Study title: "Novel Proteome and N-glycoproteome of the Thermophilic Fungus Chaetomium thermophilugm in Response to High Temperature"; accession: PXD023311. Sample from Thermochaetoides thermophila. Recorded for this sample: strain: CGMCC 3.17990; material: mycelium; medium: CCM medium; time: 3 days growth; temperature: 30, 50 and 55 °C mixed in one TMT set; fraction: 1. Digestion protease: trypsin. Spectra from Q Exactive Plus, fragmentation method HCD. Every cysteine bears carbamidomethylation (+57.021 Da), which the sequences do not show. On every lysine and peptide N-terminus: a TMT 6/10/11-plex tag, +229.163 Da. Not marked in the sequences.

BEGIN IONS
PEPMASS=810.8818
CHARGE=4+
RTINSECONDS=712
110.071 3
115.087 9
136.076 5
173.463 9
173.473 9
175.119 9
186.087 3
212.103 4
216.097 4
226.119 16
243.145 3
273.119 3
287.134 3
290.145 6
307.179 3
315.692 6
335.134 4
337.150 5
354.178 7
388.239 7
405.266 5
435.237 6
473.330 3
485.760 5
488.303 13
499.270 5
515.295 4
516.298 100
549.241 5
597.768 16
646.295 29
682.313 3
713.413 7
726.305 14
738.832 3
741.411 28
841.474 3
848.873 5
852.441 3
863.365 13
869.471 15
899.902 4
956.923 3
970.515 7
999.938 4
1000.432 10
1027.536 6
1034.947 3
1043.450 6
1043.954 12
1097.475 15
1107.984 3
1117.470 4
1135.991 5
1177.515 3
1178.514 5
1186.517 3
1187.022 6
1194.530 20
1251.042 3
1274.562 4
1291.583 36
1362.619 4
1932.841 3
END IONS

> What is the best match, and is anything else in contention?
TGQPQQTGQSSNTGYNAPPPHHGSYEDR (99%)

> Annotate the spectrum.
imm H	110.071
imm Y	136.076
y1	175.119
internal GQ	186.087
internal QS	216.097
internal QP	226.119
y2-NH3	273.119
internal QTG	287.134
y2	290.145
internal GYN	335.134
internal QPQ	354.178
b2	388.239
a3	488.303
b3-NH3	499.270
b3	516.298
y9++	549.241
y10++	597.768
y11++	646.295
a5	713.413
y6	726.305
y13++	738.832
b5	741.411
a6	841.474
y15++	848.873
b6-NH3	852.441
y7	863.365
b6	869.471
b7	970.515
y18++	999.938
y8	1000.432
b8	1027.536
y19-NH3++	1034.947
y19++	1043.450
y19++ iso1	1043.954
y9	1097.475
y21++	1135.991
y22++	1186.517
y22++ iso1	1187.022
y10	1194.530
y11-NH3	1274.562
y11	1291.583
y12	1362.619

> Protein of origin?
RRM domain-containing protein (CTHT_0048550, G0SB16, Chaetomium thermophilum), residues 199 to 226.

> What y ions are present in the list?
y1, y2, y6, y7, y8, y9, y10, y11, y12, y13, y15, y18, y19, y21 and y22.

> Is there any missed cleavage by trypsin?
Missed sites: 0.